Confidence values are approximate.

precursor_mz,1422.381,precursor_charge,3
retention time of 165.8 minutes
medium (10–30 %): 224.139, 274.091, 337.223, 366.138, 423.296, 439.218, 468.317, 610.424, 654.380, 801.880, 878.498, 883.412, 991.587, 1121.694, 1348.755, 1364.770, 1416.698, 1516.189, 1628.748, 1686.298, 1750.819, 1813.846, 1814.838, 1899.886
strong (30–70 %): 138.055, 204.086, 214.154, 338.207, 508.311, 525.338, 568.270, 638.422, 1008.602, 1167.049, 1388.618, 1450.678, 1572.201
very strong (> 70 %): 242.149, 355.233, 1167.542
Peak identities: 214.154 -> a2 | 224.139 -> b2-H2O | 242.149 -> b2 | 337.223 -> b3-H2O | 338.207 -> b3-NH3 | 355.233 -> b3 | 439.218 -> y3 | 468.317 -> b4 | 508.311 -> b5-NH3 | 525.338 -> b5 | 568.270 -> internal PNIQD | 610.424 -> a6 | 638.422 -> b6 | 801.880 -> y12^2 | 878.498 -> b8-NH3 | 883.412 -> y13^2 | 991.587 -> b9-NH3 | 1008.602 -> b9 | 1121.694 -> b10 | 1167.049 -> y19^2 | 1167.542 -> y19^2 iso1 | 1364.770 -> b12 | 1388.618 -> y10 | 1450.678 -> y24^2 | 1572.201 -> y26^2 | 1628.748 -> y27^2 | 1813.846 -> y30^2
Shortlist:
- QILLGIQELLNEPNIQDPAQAEAYTIYC[Carbamidomethyl]QNRVEYEK picked at isotope +1 [very likely]
Theoretical neutral mass: 4263.1158 Da
Bonds covered: 13 of 35
Protein: SUMO-conjugating enzyme UBC9 (UBE2I, P63279)
Position in protein: 111-146
Organism: Homo sapiens
Precursor neutral mass: 4264.121 Da (M+1 peak)
Stretches of unproven order: Q1-I2, Q7-L9, N11-E12, P13-D17, P18-A23, T25-I26, Y27-E33, Y34-K36

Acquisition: In terms of species, the sample is from Homo sapiens. Proteins were cut into peptides with trypsin. Peptide fragmentation: HCD.